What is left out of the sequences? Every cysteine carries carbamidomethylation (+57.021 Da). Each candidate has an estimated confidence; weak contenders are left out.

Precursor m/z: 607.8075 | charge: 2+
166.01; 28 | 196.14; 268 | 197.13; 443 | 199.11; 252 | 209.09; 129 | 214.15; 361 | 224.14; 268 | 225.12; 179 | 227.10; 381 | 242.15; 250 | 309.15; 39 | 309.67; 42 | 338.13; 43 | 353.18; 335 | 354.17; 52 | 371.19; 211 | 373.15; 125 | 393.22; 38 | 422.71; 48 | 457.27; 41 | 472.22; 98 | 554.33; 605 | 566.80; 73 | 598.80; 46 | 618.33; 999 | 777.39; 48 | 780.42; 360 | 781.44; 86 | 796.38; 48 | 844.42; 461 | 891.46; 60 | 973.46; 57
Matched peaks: {"EP-28 internal": 199.11, "EP-18 internal": 209.09, "a2": 214.15, "b2-18": 224.14, "b2-17": 225.12, "EP internal": 227.10, "b2": 242.15, "y6^2+": 309.67, "b3-18": 353.18, "b3-17": 354.17, "b3": 371.19, "PGAM(ox) internal": 373.15, "y3": 393.22, "y8^2+": 422.71, "PGAM(ox)V internal": 472.22, "y6-64": 554.33, "parent-18^2+": 598.80, "y6": 618.33, "y8-64": 780.42, "y8": 844.42, "y9": 973.46}
Proposed sequence: QLEPEPGAM(ox)VK (confidence 0.90)
Modifications: oxidation on M9; Calculated monoisotopic mass: 1213.6013 Da; Precursor mass error: -0.7 ppm; Bond coverage: 4 of 10; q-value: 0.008; Measured neutral mass: 1213.600 Da

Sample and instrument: Sample details: organism: Trichodesmium; material: colonies of mixed morphology; setting: open ocean surface, subtropical Atlantic; extract: SDS protein extract, tryptic digest. Cleavage enzyme: trypsin. Measurements were performed with Q Exactive HF as the instrument.